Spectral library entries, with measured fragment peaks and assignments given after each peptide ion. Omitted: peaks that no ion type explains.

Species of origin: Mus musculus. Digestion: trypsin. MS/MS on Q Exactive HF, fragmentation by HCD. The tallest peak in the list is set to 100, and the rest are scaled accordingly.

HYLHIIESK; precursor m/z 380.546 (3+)
[
102.055 (22) E immonium
110.072 (100) H immonium
129.102 (48) y1-H2O
130.086 (26) y1-NH3
136.076 (17) Y immonium
147.113 (31) y1
215.140 (5) int IE-CO
216.134 (9) y2-H2O
234.145 (39) y2
243.135 (7) int IE
251.149 (8) int LH
273.134 (7) a2
276.139 (26) b4²⁺
301.129 (22) b2
332.682 (13) b5²⁺
345.176 (21) y3-H2O
363.188 (13) y3
363.712 (8) y6²⁺
396.203 (27) b3-H2O
414.213 (22) b3
476.272 (25) y4
523.279 (15) a4
551.274 (42) b4
589.360 (11) y5
664.359 (13) b5
]
Match probability: 0.99

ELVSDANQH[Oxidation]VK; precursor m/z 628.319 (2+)
[
101.072 (10) Q immonium
102.056 (13) a1
110.072 (14) H immonium
129.103 (28) y1-H2O
130.086 (14) y1-NH3
147.113 (26) y1
159.113 (7) int VS-CO
187.108 (10) int VS
215.139 (83) a2
225.123 (13) b2-H2O
243.134 (76) b2
246.183 (3) y2
302.133 (3) int VSD
324.193 (11) b3-H2O
342.203 (3) b3
382.213 (4) y3-NH3
396.164 (4) int NQH[Oxidation]
399.237 (14) y3
411.224 (3) b4-H2O
507.259 (4) y9²⁺
527.294 (11) y4
624.319 (8) y5-NH3
641.337 (25) y5
695.356 (4) y6-NH3
712.376 (41) y6
810.382 (3) y7-NH3
827.405 (32) y7
896.425 (8) y8-H2O
897.414 (10) y8-NH3
914.434 (100) y8
1013.502 (44) y9
]
Match probability: 0.90

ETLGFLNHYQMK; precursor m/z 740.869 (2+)
[
101.072 (24) Q immonium
102.055 (23) a1
104.054 (14) M immonium
110.072 (63) H immonium
120.081 (100) F immonium
129.103 (75) y1-H2O
130.087 (46) y1-NH3
136.076 (74) Y immonium
143.118 (7) int LG-CO
147.113 (77) y1
171.114 (15) int LG
187.146 (21) int TL-CO
203.104 (16) a2
213.087 (53) b2-H2O
215.140 (21) int TL
231.097 (39) b2
278.152 (33) y2
326.172 (27) b3-H2O
383.192 (35) b4-H2O
388.205 (8) y3-H2O
389.189 (7) y3-NH3
530.266 (18) b5-H2O
540.776 (13) y8²⁺
569.278 (56) y4
625.823 (41) y10²⁺
676.350 (18) y11²⁺
706.333 (33) y5
731.861 (51) prec-H2O²⁺
775.388 (8) b7
820.378 (57) y6
933.466 (71) y7
1057.517 (7) b9-H2O
1080.532 (29) y8
1120.536 (13) y9-NH3
1137.552 (83) y9
1203.582 (8) b10
1250.646 (29) y10
]
Match probability: 0.99

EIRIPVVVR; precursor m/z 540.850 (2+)
[
102.055 (9) a1
175.119 (49) y1
215.139 (15) a2
257.161 (10) y2-NH3
399.232 (8) b3
476.328 (100) y8²⁺
531.844 (47) prec-H2O²⁺
569.378 (38) y5
592.348 (4) b5-NH3
682.462 (10) y6
779.518 (5) a7
807.515 (19) b7
878.582 (12) a8
906.583 (17) b8
]
Match probability: 0.98

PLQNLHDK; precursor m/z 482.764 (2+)
[
101.071 (6) Q immonium
110.072 (67) H immonium
129.103 (100) y1-H2O
130.086 (27) y1-NH3
147.113 (30) y1
183.149 (49) a2
211.144 (12) b2
223.156 (3) int LH-CO
251.150 (4) int LH
253.094 (6) int HD
262.139 (21) y2
339.202 (3) b3
366.176 (5) int LHD
399.198 (7) y3
626.323 (13) y5
703.381 (6) b6
736.371 (6) y6-H2O
737.360 (16) y6-NH3
754.387 (23) y6
867.468 (22) y7
]
Match probability: 0.99